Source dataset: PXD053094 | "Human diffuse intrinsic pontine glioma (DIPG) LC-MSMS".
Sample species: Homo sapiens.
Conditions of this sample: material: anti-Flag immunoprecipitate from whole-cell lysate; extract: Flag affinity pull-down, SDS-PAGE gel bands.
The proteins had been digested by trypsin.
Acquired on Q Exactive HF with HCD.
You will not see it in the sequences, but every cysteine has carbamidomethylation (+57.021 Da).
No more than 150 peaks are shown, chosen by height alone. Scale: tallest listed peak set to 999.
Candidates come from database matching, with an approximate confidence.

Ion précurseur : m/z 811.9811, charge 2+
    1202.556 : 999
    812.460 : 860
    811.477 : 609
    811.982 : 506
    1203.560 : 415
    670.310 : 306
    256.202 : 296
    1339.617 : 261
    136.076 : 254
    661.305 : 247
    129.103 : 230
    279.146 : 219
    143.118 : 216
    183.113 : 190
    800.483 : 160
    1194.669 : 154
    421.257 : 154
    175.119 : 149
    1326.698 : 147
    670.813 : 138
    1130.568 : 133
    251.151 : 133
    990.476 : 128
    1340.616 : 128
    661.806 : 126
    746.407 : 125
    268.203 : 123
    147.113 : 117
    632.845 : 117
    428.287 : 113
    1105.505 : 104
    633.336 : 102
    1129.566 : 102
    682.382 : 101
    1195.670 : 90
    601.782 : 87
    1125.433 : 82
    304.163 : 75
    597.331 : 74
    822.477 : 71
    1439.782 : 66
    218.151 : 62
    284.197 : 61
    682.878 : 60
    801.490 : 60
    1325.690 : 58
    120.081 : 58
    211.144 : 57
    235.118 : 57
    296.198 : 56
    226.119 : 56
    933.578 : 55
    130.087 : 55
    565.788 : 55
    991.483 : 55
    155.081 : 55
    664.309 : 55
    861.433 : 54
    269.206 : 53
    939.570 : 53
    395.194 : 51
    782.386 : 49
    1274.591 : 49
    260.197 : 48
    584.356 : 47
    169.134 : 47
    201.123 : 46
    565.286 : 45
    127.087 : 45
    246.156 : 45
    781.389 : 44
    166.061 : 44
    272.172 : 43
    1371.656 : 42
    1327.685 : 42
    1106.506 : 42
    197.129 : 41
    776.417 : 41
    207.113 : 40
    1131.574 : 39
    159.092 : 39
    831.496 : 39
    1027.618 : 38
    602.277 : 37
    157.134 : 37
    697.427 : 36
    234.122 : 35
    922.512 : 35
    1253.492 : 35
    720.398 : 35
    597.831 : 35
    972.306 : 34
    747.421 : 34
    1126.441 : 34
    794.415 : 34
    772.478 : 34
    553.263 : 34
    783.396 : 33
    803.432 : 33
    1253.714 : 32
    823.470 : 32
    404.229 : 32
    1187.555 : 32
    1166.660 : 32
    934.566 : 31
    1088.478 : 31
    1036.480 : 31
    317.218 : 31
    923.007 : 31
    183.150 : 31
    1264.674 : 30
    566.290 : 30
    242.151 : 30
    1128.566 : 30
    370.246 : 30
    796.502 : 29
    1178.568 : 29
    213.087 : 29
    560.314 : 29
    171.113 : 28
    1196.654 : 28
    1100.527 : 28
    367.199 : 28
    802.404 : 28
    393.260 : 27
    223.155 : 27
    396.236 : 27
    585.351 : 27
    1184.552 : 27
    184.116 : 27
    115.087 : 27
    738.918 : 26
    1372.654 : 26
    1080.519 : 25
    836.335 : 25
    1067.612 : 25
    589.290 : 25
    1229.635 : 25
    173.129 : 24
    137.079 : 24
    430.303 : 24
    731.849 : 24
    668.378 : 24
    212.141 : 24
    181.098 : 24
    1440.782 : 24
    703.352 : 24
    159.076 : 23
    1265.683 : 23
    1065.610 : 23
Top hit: KLQWQTTLGHAVLK (more likely than not, 65%) or RAPAPPPLPPAEPLAK at M+1 (less likely, 10%)
The fragments do not clearly separate these candidates.
Peaks accounted for, assuming the first: 129.103 is y1-H2O | 130.087 is y1-NH3 | 147.113 is y1 | 159.092 is imm(W) | 260.197 is y2 | 370.246 is b3 | 430.303 is y4 | 597.331 is b10++ | 597.831 is b10++ isotope | 632.845 is b11++ | 682.382 is b12++ | 682.878 is b12++ isotope | 738.918 is b13++ | 939.570 is y9 | 1067.612 is y10 | 1253.714 is y11 | 1264.674 is b11 | 1265.683 is b11 isotope